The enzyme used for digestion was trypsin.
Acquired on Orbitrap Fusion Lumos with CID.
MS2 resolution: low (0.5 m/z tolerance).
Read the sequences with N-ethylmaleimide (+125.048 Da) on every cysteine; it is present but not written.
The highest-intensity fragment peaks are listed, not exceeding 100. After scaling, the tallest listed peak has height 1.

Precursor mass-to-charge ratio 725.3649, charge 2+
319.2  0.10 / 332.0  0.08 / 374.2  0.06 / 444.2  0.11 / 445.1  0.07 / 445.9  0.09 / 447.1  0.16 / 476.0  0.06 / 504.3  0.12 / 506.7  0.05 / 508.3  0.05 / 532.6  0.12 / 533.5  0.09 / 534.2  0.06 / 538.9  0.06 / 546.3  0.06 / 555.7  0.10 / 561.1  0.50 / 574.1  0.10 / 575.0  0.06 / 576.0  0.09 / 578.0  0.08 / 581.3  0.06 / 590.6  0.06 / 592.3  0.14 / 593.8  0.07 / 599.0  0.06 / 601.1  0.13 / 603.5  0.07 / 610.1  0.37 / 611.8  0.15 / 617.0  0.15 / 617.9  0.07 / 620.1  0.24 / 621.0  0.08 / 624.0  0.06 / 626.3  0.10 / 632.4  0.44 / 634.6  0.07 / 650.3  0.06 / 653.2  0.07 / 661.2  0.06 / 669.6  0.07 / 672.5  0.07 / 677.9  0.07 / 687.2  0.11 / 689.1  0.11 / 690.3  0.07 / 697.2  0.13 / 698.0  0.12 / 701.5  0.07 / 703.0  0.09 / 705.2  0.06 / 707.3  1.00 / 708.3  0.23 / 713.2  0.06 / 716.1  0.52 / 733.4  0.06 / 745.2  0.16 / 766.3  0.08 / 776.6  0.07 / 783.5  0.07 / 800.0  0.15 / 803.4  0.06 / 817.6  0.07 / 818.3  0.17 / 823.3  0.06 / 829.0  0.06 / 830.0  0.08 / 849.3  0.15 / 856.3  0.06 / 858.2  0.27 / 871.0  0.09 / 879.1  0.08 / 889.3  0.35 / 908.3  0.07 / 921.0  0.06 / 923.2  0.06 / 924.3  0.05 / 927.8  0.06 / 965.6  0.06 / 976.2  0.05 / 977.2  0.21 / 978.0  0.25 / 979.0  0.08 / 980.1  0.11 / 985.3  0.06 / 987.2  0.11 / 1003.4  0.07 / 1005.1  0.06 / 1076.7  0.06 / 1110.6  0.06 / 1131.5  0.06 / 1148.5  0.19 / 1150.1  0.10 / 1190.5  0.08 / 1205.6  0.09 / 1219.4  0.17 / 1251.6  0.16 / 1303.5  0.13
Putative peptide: EMIAM(ox)LLAGGQGSR, probability 0.98
Mods: oxidation on M5; Monoisotopic mass: 1448.7116 Da; Bond coverage: 6 of 13; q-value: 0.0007; Measured neutral mass: 1448.715 Da; Order not fixed by the main ion series: E1-M5, G12-R14
Annotation: 319.2 y3 +GSR | 447.1 y4 +Q | 561.1 y6 +GG | 632.4 y7 +A | 745.2 y8 +L | 858.2 y9 +L | 705.2 b6 | 818.3 b7 +L | 889.3 b8 +A | 1003.4 b10 +GG | 1131.5 b11 +Q | 1303.5 y13-NH3 | 574.1 b5-H2O | 687.2 b6-H2O | 985.3 b10-H2O | 716.1 precursor-H2O++